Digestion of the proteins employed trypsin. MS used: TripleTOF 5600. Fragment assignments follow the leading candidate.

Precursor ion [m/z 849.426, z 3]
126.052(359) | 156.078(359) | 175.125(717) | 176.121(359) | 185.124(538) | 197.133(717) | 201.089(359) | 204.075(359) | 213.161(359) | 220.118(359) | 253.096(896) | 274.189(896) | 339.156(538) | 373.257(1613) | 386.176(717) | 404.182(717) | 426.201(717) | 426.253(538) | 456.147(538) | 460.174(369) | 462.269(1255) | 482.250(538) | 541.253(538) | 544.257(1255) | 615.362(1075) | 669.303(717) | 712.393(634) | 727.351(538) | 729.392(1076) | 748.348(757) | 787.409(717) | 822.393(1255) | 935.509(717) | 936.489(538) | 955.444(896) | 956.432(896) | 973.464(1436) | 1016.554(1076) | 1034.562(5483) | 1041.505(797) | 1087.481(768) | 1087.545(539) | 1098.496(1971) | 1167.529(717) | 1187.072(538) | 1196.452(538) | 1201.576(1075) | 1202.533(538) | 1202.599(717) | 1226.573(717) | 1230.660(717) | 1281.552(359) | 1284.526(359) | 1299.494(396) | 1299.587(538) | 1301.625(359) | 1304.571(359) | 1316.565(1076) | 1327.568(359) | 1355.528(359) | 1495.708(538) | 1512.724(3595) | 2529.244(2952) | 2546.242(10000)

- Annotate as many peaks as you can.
  1034.562 = b(10), 1512.724 = y(13), 373.257 = y(3), 973.464 = y(8), 544.257 = y(9)^2, 729.392 = y(6), 1016.554 = b(10)-H2O, 1316.565 = y(11), 615.362 = y(5), 1201.576 = y(10), 274.189 = y(2), 955.444 = y(8)-H2O, 956.432 = y(8)-NH3, 748.348 = y(13)-NH3^2, 426.201 = int(PVDN), 787.409 = b(15)^2, 935.509 = b(9), 1230.660 = b(12), 213.161 = b(2)

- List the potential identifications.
  LVGNLVHDSVPVDNNEDNNQVVR (very strong)

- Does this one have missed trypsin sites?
  It has none.

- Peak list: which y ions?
  y2, y3, y5, y6, y8, y9, y10, y11 and y13.